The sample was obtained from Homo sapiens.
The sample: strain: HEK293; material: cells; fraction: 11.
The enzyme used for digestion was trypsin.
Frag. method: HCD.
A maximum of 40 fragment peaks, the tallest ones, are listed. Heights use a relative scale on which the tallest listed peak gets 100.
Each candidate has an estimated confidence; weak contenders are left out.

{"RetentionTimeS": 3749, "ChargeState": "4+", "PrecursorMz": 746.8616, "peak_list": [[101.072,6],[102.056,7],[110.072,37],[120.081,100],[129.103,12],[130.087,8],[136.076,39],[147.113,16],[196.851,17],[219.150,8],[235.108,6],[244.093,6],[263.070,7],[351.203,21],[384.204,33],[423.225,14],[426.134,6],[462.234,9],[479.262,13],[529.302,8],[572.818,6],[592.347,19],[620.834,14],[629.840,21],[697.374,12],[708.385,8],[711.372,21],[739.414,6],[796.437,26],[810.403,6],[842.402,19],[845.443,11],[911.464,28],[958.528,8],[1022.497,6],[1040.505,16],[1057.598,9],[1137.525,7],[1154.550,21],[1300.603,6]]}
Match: VFHPNIHIVSNYM[+15.9949]DFNEDGFLQGFK
Confidence: 99%
PTMs: oxidation on M13
Chemical formula: C138H194N34O39S
Calculated mass: 2983.3963 Da
Error: +7.0 ppm
Taxon: Homo sapiens
Precursor neutral mass: 2983.417 Da
Order taken from the database: V1-H3, P4-I6, M13-D14, G23-F24
Marked peaks:
m/z 147.113: y1
m/z 351.203: y3
m/z 479.262: y4
m/z 592.347: y5
m/z 739.414: y6
m/z 796.437: y7
m/z 911.464: y8
m/z 1040.505: y9
m/z 1154.550: y10
m/z 384.204: b3
m/z 708.385: b6
m/z 845.443: b7
m/z 423.225: b7^2
m/z 958.528: b8
m/z 1057.598: b9
m/z 529.302: b9^2
m/z 572.818: b10^2
m/z 629.840: b11^2
m/z 711.372: b12^2
m/z 842.402: b14^2
m/z 129.103: y1-H2O
m/z 130.087: y1-NH3
m/z 462.234: y4-NH3
m/z 1022.497: y9-H2O
m/z 1137.525: y10-NH3
m/z 620.834: b11-H2O^2
m/z 219.150: a2
m/z 244.093: int NE
m/z 263.070: int M[+15.9949]D
m/z 426.134: int YM[+15.9949]D
m/z 101.072: immonium Q
m/z 102.056: immonium E
m/z 110.072: immonium H
m/z 120.081: immonium F
m/z 136.076: immonium Y